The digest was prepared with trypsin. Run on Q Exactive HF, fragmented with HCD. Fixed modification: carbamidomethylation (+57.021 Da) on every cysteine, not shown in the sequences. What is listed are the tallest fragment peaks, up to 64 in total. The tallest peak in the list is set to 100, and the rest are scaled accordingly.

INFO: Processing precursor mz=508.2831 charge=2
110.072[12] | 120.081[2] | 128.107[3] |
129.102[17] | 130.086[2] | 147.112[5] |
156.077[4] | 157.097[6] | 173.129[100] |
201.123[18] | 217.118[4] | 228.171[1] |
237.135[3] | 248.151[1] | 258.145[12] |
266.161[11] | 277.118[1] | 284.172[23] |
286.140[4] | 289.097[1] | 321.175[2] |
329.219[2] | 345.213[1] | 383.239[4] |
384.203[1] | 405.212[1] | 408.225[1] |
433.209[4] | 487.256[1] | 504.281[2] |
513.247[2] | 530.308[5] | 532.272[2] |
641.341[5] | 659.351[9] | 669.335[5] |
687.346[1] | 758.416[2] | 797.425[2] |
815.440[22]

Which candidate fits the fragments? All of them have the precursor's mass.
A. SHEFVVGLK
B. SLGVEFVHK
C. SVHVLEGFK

The peptide is SLGVEFVHK (B).

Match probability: 99%
What each peak is: 110.072 is Imm-H, 120.081 is Imm-F, 129.102 is y1-H2O, 130.086 is y1-NH3, 147.112 is y1, 157.097 is int GV, 173.129 is a2, 201.123 is b2, 237.135 is int VH, 258.145 is b3, 266.161 is y2-H2O, 277.118 is int EF, 284.172 is y2, 286.140 is int GVE, 321.175 is y5-H2O++, 383.239 is y3, 384.203 is int FVH, 408.225 is y7++, 433.209 is int GVEF, 513.247 is int EFVH, 530.308 is y4, 641.341 is y5-H2O, 659.351 is y5, 758.416 is y6, 797.425 is y7-H2O, 815.440 is y7